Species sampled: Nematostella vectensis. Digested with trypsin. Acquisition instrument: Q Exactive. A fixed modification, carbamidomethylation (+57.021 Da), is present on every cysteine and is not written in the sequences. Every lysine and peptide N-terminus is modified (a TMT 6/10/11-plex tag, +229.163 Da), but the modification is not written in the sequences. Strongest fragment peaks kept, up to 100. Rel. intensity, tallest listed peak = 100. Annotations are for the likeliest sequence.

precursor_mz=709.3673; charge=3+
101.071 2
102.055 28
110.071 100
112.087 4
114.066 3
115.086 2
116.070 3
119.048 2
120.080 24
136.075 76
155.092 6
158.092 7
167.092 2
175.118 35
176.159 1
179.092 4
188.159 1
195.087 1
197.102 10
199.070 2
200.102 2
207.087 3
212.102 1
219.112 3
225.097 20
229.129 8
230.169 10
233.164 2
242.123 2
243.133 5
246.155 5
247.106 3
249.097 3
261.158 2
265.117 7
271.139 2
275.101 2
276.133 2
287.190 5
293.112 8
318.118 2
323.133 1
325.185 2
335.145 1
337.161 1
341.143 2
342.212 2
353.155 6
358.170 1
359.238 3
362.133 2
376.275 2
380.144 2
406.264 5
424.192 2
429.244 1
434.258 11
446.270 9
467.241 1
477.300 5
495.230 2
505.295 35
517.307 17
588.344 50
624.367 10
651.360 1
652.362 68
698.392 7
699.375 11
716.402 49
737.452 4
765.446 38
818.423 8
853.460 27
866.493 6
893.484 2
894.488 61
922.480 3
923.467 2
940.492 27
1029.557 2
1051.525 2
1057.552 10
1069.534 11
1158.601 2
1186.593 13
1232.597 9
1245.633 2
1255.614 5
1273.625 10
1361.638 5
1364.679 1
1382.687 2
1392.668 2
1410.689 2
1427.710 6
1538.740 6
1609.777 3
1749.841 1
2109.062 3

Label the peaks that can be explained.
y1 = 175.118, y2 = 246.155, y3 = 359.238, y4 = 446.270, y5 = 517.307, y6 = 588.344, y7 = 716.402, y8 = 853.460, y9 = 940.492, y10 = 1069.534, y11 = 1232.597, y12 = 1361.638, b1 = 287.190, b2 = 434.258, b3 = 505.295, b4 = 652.362, b5 = 765.446, b6 = 894.488, b7 = 1057.552, b8 = 1186.593, b9 = 1273.625, b10 = 1410.689, b11 = 1538.740, b12 = 1609.777, y1-NH3 = 158.092, y2-NH3 = 229.129, y3-NH3 = 342.212, y4-NH3 = 429.244, y7-H2O = 698.392, y7-NH3 = 699.375, y9-H2O = 922.480, y9-NH3 = 923.467, y10-H2O = 1051.525, b9-H2O = 1255.614, b10-H2O = 1392.668, b14-H2O = 1749.841, a2 = 406.264, a3 = 477.300, a4 = 624.367, a5 = 737.452, a6 = 866.493, a7 = 1029.557, a8 = 1158.601, a9 = 1245.633, a10 = 1382.687, internal-SH-CO = 197.102, internal-QA = 200.102, internal-SH-H2O = 207.087, internal-FA = 219.112, internal-SH = 225.097, internal-FL-CO = 233.164, internal-LE = 243.133, internal-FL = 261.158, internal-EY-CO = 265.117, internal-QAA = 271.139, internal-EY-H2O = 275.101, internal-EY = 293.112, internal-SHQ-H2O = 335.145, internal-HQA = 337.161, internal-SHQ = 353.155, internal-QAAS = 358.170, internal-YES-H2O = 362.133, internal-YES = 380.144, internal-SHQA = 424.192, immonium Q = 101.071, immonium E = 102.055, immonium H = 110.071, immonium R-NH3 = 112.087, immonium F = 120.080, immonium Y = 136.075, cleaved tag = 230.169

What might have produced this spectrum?
- GFAFLEYESHQAASLAR - secure, 99%

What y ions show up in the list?
y1, y2, y3, y4, y5, y6, y7, y8, y9, y10, y11 and y12.